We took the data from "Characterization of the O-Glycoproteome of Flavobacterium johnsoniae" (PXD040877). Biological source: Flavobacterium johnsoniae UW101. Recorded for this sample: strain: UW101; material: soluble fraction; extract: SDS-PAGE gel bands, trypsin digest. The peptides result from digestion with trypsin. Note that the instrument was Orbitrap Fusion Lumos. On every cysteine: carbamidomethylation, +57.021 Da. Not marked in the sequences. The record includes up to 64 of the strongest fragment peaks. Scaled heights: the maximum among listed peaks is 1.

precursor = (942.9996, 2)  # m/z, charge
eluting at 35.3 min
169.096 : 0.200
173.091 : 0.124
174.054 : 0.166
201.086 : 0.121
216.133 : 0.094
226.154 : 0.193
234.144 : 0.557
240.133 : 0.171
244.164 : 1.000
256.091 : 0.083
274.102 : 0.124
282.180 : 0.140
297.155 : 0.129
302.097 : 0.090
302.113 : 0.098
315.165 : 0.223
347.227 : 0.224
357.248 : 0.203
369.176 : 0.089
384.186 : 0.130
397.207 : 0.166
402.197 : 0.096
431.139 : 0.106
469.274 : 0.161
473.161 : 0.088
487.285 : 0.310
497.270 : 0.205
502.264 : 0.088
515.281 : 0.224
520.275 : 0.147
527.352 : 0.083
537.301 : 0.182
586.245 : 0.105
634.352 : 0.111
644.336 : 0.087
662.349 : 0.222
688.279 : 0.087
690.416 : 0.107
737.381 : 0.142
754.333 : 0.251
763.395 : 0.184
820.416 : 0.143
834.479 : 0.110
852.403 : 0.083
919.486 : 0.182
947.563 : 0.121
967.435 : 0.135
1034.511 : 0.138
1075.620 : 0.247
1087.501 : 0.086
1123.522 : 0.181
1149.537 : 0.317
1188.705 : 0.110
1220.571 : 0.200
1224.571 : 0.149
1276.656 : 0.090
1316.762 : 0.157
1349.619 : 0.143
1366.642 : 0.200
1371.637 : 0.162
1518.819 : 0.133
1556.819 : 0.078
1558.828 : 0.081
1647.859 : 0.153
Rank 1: AEKPALDQNDIYGILPK
Assignment confidence: 90%
Modified residues: none
Precursor mass error: -7.8 ppm
Cleavages seen: 7 of 16
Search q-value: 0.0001
Protein match: Propionyl-CoA carboxylase (Fjoh_2546, A5FGV0)
Residues: 271-287
Taxon: Flavobacterium johnsoniae
Precursor neutral mass: 1883.985 Da
Order not shown by the fragments: A1-E2, P4-A5, L6-I11, G13-I14, P16-K17
Interpreted peaks: 244.16 y2, 357.25 y3, 527.35 y5, 690.42 y6, 1556.82 y14, 201.09 b2, 497.27 b5, 226.15 y2-H2O, 173.09 a2, 469.27 a5